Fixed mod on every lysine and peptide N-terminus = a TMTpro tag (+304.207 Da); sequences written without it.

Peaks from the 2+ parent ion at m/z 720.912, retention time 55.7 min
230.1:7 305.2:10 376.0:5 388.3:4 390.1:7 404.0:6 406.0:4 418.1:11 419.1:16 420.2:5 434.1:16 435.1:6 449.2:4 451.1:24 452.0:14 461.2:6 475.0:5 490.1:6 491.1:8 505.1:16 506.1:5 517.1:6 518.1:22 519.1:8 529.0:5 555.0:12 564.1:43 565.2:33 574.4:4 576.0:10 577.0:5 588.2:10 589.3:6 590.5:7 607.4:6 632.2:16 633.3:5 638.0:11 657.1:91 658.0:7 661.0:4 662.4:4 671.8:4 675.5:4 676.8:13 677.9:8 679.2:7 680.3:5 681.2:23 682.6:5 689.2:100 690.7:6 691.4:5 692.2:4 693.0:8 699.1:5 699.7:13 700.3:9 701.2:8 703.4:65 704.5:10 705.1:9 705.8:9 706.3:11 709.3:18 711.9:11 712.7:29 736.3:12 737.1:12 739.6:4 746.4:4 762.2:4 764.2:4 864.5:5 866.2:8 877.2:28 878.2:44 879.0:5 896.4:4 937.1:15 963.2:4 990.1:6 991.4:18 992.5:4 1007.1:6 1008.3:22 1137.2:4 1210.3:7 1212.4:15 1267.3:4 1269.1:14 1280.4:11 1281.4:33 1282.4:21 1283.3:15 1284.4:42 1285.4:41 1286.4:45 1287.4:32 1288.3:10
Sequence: EAAEGDLK - 90%
Modifications: only the fixed ones; Elemental formula: C50[13C]14H107N11[15N]4O21; Theoretical neutral mass: 1439.8117 Da; Matched intensity: 14%; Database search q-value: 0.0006
Ions assigned:
* 406.0 = a1
* 434.1 = b1
* 435.1 = b1 M+1
* 451.1 = y1
* 505.1 = b2
* 506.1 = b2 M+1
* 564.1 = y2
* 576.0 = b3
* 577.0 = b3 M+1
* 679.2 = y3
* 705.1 = b4
* 711.9 = precursor-H2O++
* 736.3 = y4
* 762.2 = b5
* 877.2 = b6

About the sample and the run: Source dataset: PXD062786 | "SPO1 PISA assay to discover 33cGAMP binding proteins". The biological source of the sample is Bacillus phage SPO1. Experimental condition: material: phage-infected cell lysate; extract: soluble protein after heat treatment (PISA); multiplexed conditions: buffer control, 3′3′-cGAMP 200 µM, 3′3′-cGG 200 µM; heat gradient 48–58 °C. Digestion was done with trypsin. Instrument: Orbitrap Eclipse; fragmentation: CID. The fragment scans are low resolution (about ±0.5 m/z).